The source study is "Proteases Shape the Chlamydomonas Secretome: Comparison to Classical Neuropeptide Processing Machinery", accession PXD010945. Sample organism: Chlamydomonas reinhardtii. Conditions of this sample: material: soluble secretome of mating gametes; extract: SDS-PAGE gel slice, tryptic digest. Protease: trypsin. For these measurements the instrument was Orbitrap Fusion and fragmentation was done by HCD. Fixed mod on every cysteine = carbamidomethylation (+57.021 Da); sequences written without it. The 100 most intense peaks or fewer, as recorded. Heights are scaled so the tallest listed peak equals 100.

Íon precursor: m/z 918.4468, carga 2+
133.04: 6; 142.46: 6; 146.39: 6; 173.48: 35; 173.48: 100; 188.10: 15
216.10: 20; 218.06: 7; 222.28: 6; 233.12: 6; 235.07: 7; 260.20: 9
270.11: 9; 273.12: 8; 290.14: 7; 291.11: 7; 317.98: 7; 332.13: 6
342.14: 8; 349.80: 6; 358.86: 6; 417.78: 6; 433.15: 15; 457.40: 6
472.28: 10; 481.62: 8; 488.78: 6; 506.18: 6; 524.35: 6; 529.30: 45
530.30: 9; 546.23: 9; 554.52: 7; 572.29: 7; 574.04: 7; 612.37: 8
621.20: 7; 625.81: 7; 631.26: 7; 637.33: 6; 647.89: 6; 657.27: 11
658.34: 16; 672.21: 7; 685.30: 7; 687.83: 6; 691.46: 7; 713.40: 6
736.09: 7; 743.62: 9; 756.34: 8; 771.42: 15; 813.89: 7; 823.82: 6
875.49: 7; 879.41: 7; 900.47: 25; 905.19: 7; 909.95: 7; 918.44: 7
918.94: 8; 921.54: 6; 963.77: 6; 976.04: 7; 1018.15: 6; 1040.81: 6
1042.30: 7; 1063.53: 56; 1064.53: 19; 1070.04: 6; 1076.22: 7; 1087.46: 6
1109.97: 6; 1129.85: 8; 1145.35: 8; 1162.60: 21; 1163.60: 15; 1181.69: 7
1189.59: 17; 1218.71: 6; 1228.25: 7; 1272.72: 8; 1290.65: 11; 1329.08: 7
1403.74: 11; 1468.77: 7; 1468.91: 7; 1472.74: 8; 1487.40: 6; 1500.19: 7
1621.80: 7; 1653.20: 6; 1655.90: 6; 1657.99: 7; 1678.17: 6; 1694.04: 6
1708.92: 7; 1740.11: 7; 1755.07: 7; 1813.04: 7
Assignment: NTGCLQVYELEGPDLK
ID confidence: very high, 99%
Precursor error: +1.1 ppm
Backbone bonds with an ion: 12 of 15
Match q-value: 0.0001
Protein match: Dynein axonemal assembly factor 10 (dnaaf10, A8J3F6)
Taxon: Chlamydomonas reinhardtii
Residues the ladder does not order: N1-T2, P13-D14, L15-K16
Assignments: 133.04 Imm-C(cam), 188.10 a2, 216.10 b2, 260.20 y2, 270.11 int GPD, 273.12 b3, 433.15 b4, 472.28 y4, 529.30 y5, 530.30 y5 M+1, 546.23 b5, 657.27 b6-NH3, 658.34 y6, 756.34 b7-NH3, 771.42 y7, 900.47 y8, 918.44 precursor++, 918.94 precursor++ M+1, 1063.53 y9, 1064.53 y9 M+1, 1162.60 y10, 1163.60 y10 M+1, 1290.65 y11, 1403.74 y12